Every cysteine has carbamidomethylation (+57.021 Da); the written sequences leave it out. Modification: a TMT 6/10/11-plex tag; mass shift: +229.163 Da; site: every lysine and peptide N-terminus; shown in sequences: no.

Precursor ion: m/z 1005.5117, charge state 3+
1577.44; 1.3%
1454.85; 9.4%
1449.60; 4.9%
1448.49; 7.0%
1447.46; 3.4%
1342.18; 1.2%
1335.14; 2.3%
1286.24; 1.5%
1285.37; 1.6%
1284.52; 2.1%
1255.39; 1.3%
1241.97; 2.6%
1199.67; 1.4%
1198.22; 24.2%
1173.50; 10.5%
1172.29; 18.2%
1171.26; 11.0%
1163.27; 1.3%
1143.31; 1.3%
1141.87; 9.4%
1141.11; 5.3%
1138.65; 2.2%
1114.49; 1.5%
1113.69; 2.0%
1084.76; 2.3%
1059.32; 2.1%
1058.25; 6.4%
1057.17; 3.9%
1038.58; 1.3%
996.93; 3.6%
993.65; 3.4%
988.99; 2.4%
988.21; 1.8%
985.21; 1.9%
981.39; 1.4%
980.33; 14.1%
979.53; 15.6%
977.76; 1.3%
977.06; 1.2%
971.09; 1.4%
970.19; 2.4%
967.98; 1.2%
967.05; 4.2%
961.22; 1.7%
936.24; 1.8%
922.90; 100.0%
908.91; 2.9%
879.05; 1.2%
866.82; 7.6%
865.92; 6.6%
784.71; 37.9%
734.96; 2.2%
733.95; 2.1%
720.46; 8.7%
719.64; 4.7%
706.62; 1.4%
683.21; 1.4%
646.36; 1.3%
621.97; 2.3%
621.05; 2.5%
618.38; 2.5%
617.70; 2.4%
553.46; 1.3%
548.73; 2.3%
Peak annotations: 617.70 (b8++); 621.05 (y6); 719.64 (b10++); 733.95 (y7); 784.71 (b11++); 865.92 (b12++); 922.90 (b13++); 970.19 (b14-H2O++); 979.53 (b14++); 1057.17 (y10); 1141.11 (b17++); 1171.26 (y11); 1284.52 (y12); 1285.37 (y12 13C); 1447.46 (y13)
Top candidate: RIDQSEFEGFEYINPLLLSAEESV
Est. probability: 0.99
Molecular formula: C133[13C]4H209N30[15N]O45; Calculated mass: 3013.5123 Da; Intensity explained: 51%; Protein's organism: Mus musculus; Residues whose order the peaks leave open: R1-E8, G9-F10, P15-L17, S19-V24

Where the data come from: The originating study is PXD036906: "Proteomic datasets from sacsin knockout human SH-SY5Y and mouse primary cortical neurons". Species: Mus musculus. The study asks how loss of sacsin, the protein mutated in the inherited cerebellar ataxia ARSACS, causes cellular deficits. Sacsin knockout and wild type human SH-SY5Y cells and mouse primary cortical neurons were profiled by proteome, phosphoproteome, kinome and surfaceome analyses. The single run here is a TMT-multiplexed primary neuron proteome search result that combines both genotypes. Proteins were cut into peptides with trypsin. The peptide ions were fragmented by CID. Fragments were measured at unit resolution, so match them within 0.5 m/z.